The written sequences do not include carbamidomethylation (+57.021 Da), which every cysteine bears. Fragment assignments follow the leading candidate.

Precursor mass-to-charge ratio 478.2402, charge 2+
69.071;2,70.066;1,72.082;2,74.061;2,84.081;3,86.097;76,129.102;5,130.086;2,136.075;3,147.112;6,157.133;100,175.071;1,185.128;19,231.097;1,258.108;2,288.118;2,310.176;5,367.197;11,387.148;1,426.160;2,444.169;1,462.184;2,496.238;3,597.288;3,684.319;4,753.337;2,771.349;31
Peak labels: {"a2": 157.133, "immonium L/I": 86.097, "y7": 771.349, "b2": 185.128, "y3": 367.197, "y1": 147.112, "y1-H2O": 129.102, "y2": 310.176, "y6": 684.319, "y4": 496.238, "y5": 597.288, "immonium Y": 136.075, "immonium K-NH3": 84.081, "int(TEG)": 288.118, "immonium T": 74.061, "y7-H2O": 753.337, "y1-NH3": 130.086, "int(TE)": 231.097, "int(SS)": 175.071}
Candidates, best first:
1. AISSTEGYK (firm)
Modified residues: none
Elemental formula: C41H66N10O16
Error: +0.0 ppm
Intensity explained: 95%
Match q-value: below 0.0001
Protein match: Myomesin 2a (myom2a, E7EYE1)
Protein positions: 1031-1039
Measured neutral mass: 954.466 Da
Order taken from the database: A1-I2

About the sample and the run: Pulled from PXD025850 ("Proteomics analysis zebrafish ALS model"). The sample derives from Danio rerio. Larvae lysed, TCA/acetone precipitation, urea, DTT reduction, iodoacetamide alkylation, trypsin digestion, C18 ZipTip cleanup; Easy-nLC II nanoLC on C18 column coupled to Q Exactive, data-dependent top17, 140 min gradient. Sample details: material: whole larvae; time: 6 days post fertilization. The enzyme used for digestion was trypsin. The instrument used was Q Exactive.